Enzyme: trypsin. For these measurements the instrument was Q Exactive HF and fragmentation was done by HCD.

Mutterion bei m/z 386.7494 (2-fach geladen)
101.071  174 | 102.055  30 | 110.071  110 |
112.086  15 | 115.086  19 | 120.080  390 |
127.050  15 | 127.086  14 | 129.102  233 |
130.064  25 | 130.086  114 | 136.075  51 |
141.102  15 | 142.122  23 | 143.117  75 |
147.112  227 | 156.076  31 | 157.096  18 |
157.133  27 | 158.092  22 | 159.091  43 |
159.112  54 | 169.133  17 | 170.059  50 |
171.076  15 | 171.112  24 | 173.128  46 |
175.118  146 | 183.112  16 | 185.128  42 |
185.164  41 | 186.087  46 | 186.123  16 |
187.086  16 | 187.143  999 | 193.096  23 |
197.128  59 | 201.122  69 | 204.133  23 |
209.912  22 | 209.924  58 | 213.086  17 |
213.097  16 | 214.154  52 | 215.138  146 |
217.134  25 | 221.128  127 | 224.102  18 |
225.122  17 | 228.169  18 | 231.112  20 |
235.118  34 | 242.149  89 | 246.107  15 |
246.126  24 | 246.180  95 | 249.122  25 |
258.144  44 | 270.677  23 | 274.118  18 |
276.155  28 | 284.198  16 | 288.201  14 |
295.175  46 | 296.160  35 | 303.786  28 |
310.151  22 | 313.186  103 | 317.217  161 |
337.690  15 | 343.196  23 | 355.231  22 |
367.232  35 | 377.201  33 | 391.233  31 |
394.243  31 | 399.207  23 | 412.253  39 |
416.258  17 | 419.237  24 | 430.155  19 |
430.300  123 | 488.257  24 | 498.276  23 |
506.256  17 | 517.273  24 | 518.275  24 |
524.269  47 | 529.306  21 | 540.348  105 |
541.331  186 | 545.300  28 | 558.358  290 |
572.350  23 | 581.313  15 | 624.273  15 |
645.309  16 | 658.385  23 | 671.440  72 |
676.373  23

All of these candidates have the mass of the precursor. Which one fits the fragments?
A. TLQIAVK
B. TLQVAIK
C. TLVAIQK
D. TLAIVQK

Answer A: TLQIAVK.

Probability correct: 0.99
Explained peaks: {"187.143": "a2", "558.358": "y5", "129.102": "y1-18", "147.112": "y1", "541.331": "y5-17", "101.071": "imm. Q", "317.217": "y3", "215.138": "b2", "430.300": "y4", "130.086": "y1-17", "313.186": "internal QIA", "246.180": "y2", "242.149": "internal LQ", "143.117": "internal AV-28", "671.440": "y6", "197.128": "b2-18", "214.154": "internal LQ-28", "185.128": "internal IA", "412.253": "internal QIAV", "157.133": "internal IA-28", "171.112": "internal AV", "343.196": "b3", "355.231": "internal LQI", "228.169": "y2-18", "284.198": "internal IAV"}